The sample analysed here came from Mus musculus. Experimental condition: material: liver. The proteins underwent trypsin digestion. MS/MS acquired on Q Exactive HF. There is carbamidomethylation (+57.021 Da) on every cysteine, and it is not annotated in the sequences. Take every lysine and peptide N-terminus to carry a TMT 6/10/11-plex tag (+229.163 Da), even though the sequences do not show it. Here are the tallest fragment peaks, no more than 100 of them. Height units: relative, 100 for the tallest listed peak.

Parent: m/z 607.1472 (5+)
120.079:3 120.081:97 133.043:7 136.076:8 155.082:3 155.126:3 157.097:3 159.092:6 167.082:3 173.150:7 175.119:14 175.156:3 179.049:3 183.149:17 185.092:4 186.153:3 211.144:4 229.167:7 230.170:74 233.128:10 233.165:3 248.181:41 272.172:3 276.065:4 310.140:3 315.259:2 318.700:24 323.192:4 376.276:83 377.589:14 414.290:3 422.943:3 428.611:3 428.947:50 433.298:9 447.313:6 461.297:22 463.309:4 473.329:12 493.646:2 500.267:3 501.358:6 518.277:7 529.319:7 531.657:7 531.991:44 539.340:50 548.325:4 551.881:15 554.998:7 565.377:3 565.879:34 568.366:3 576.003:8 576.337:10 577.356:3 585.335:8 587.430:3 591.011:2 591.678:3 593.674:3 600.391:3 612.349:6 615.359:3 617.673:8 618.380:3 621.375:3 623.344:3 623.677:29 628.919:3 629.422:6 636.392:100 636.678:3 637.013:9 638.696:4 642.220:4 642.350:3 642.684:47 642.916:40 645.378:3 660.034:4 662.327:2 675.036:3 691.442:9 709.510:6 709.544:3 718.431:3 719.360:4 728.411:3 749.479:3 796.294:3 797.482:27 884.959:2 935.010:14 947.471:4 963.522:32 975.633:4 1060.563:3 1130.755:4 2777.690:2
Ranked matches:
  KKGEPGPPDCDGPLFLPYK (very strong, 99%)
Monoisotopic mass: 3030.7024 Da
Precursor mass error: -0.9 ppm
Explained intensity: 72%
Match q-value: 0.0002
Source protein: Ribosome-binding protein 1 (Rrbp1, Q99PL5)
Residues: 836-854
Neutral mass: 3030.700 Da
Annotated peaks:
y1 +K	376.276
y2 +Y	539.340
y3 +P	636.392
y3(2+)	318.700
y4 +L	749.479
b1 +K	587.430
b3(2+) +KG	501.358
b4 +E	1130.755
b4(2+)	565.879
b4(3+)	377.589
b6(2+) +PG	642.916
b6(3+)	428.947
b7(2+) +P	691.442
b7(3+)	461.297
b8(3+) +P	493.646
b9(2+) +D	797.482
b9(3+)	531.991
b10(3+) +C	585.335
b11(2+) +D	935.010
b11(3+)	623.677
b12(2+) +G	963.522
b12(3+)	642.684
b13(3+) +P	675.036
y3-18	618.380
int(PG)	155.082
int(PL-28)	183.149
int(PL)	211.144
int(DC)	276.065
int(PPD)	310.140
int(PPDCDG)	642.220
F immonium	120.081
C(cam) immonium	133.043
Y immonium	136.076
tag ion	230.170